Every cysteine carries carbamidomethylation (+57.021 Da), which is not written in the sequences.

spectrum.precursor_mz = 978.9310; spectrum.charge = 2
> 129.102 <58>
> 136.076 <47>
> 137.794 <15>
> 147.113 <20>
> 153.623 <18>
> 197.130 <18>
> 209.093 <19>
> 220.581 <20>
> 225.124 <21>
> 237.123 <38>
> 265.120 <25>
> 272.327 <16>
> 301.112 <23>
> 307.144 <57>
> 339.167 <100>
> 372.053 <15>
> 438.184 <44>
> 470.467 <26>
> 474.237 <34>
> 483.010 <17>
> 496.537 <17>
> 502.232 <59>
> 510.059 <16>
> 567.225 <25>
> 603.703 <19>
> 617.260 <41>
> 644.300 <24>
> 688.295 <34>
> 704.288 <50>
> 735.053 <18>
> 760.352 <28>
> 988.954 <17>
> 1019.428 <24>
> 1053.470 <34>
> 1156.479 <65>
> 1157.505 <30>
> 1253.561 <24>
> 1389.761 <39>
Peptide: (-17.03)-QLNYDAIHDTVHEMCK
Match probability: 99%
Calculated mass: 1955.8506 Da | Error: -1.6 ppm | Cleavages seen: 13 of 15 | Measured neutral mass: 1955.847 Da
Fragment annotation: 147.113 (y1), 307.144 (y2), 438.184 (y3), 567.225 (y4), 704.288 (y5), 1019.428 (y8), 1156.479 (y9), 225.124 (b2), 339.167 (b3), 502.232 (b4), 617.260 (b5), 688.295 (b6), 1053.470 (b9), 760.352 (b13(2+)), 129.102 (y1-H2O), 197.130 (a2), 474.237 (a4), 136.076 (imm(Y))

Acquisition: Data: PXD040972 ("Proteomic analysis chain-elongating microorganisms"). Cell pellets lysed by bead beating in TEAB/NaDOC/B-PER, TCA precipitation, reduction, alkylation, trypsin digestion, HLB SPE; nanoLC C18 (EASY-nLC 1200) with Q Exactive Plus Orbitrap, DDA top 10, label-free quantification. The sample: organism: Clostridium kluyveri-dominated enrichment culture; material: cell pellet; medium: mineral medium. The peptides come from proteins digested with trypsin. These are HCD spectra.